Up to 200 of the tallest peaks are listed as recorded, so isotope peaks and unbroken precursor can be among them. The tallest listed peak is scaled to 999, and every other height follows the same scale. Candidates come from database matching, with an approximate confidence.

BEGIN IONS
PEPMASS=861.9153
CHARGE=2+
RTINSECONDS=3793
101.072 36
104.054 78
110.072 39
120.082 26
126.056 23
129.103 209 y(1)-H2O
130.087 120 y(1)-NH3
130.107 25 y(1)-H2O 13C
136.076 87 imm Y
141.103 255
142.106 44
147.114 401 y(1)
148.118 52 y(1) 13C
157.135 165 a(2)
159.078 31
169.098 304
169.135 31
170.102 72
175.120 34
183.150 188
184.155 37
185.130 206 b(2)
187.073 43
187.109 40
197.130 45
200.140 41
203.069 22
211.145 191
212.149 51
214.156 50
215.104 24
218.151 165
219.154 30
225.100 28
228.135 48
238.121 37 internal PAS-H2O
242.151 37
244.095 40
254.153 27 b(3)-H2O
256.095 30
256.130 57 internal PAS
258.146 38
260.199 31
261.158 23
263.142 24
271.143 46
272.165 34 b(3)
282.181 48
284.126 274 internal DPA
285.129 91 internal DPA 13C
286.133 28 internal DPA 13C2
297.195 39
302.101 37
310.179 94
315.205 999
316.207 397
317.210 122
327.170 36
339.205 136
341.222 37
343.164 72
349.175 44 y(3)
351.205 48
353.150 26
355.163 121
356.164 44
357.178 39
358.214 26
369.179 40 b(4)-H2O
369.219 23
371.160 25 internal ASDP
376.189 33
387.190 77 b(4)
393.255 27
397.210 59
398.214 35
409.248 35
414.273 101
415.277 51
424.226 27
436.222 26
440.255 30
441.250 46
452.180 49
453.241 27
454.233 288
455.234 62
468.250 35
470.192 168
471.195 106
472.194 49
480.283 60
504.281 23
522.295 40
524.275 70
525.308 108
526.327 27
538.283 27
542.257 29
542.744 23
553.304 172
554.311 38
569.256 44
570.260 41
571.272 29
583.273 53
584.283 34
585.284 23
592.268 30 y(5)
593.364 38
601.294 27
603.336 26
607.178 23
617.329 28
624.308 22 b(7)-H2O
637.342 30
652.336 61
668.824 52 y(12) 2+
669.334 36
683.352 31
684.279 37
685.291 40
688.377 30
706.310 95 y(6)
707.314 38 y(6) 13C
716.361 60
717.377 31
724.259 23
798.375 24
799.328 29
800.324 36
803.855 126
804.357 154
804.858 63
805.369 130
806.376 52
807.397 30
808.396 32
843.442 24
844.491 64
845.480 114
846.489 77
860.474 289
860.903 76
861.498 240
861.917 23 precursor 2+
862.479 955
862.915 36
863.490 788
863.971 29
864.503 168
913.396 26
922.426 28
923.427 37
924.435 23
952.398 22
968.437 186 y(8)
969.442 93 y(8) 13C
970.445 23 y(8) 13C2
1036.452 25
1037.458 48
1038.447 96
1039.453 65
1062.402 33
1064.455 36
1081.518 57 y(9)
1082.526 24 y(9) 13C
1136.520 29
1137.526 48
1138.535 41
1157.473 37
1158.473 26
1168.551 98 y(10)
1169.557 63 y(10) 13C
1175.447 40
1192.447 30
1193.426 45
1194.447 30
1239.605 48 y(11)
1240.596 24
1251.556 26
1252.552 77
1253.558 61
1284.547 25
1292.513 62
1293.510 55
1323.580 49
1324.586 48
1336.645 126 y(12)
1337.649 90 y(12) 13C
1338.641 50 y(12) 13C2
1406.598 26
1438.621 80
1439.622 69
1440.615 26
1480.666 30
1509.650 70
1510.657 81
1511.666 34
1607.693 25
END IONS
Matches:
1. LASDPASIYVNNESDK (confident)
Mods: none | Chemical formula: C73H115N19O29 | Calculated mass: 1721.8108 Da | Error: +3.0 ppm | Matched intensity: 20% | Backbone bonds with an ion: 11 of 15 | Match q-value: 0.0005 | Protein match: Uncharacterized protein (CAALFM_C103510CA, A0A1D8PD11) | Protein positions: 27-42 | Measured neutral mass: 1721.816 Da | Order not fixed by the main ion series: L1-A2, Y9-V10, N12-E13, S14-D15

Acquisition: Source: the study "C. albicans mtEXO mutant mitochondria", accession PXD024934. This sample is of Candida albicans origin. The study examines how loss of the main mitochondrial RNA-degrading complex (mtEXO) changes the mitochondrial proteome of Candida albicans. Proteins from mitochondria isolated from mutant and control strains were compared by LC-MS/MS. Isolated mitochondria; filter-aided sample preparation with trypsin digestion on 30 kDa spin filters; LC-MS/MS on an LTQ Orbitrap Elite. The sample: material: isolated mitochondria; extract: FASP trypsin digest. The digesting enzyme was trypsin. The spectra come from LTQ Orbitrap Elite, and fragmentation was by HCD.